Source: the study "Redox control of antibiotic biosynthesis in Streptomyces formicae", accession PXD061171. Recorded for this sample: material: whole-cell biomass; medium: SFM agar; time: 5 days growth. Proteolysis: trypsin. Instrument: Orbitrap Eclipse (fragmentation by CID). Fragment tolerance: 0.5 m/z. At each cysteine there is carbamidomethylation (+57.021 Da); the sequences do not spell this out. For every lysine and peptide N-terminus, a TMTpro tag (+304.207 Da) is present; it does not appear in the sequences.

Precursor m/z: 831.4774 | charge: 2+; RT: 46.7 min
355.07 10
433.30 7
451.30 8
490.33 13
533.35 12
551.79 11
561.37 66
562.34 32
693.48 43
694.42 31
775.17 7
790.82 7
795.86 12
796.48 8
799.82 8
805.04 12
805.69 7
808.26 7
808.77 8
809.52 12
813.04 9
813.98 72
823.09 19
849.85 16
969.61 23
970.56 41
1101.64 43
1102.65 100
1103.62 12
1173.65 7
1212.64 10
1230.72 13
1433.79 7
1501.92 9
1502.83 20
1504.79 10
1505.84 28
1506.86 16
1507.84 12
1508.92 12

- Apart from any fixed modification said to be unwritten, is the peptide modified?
  No, none.

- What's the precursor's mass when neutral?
  Neutral mass = 2 × (m/z − 1.00728) = 1660.940 Da.

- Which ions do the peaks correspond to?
  451.30 -> y_1 +K; 693.48 -> y_4 +GGQ; 1101.64 -> y_8; 551.79 -> y_8^2; 490.33 -> b_3 +GAG; 561.37 -> b_4 +A; 969.61 -> b_8; 1212.64 -> y_10-NH3; 533.35 -> a_4; 562.34 -> b_4 M+1

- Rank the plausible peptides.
  GAGAPPVDGGQK
P(correct): 0.99

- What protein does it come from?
  Small secreted protein (KY5_4363, A0A291QCF2), residues 98 to 109.

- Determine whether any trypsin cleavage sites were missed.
  No, none.

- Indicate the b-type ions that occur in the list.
  b3, b4 and b8.

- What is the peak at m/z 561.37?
  You are looking at b_4 at m/z 561.37, which corresponds to the first 4 residues (GAGA), charge 1+.